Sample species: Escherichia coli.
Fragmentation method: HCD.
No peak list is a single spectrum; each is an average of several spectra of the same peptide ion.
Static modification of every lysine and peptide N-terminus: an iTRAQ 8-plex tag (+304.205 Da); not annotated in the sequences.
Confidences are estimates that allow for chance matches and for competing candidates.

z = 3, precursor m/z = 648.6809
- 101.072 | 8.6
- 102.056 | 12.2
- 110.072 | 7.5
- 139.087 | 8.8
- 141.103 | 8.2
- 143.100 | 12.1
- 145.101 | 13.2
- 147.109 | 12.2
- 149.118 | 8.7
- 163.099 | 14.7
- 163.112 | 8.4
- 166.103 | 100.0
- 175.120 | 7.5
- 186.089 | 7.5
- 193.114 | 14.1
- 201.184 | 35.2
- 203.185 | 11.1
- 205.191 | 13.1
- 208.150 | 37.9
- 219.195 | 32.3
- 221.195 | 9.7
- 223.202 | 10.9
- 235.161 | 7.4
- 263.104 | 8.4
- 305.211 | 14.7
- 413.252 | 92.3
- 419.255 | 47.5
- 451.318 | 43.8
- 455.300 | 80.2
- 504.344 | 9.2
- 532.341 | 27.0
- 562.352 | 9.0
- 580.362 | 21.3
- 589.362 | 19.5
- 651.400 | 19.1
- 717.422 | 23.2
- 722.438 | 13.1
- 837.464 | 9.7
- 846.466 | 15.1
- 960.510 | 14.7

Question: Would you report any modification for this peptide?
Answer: No, there is none to report.

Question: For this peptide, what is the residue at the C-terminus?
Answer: K = lysine.

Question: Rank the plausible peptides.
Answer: NLGQENFDAAEK
Confidence in the match: 99%

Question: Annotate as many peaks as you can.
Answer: 451.318 (y1); 580.362 (y2); 651.400 (y3); 722.438 (y4); 837.464 (y5); 419.255 (b1); 532.341 (b2); 589.362 (b3); 717.422 (b4); 846.466 (b5); 960.510 (b6); 562.352 (y2-18); 504.344 (a2); 101.072 (imm. Q); 102.056 (imm. E); 305.211 (intact tag)

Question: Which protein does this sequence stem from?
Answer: Guanosine-5'-triphosphate,3'-diphosphate pyrophosphatase (gppA, P25552), residues 176 to 187.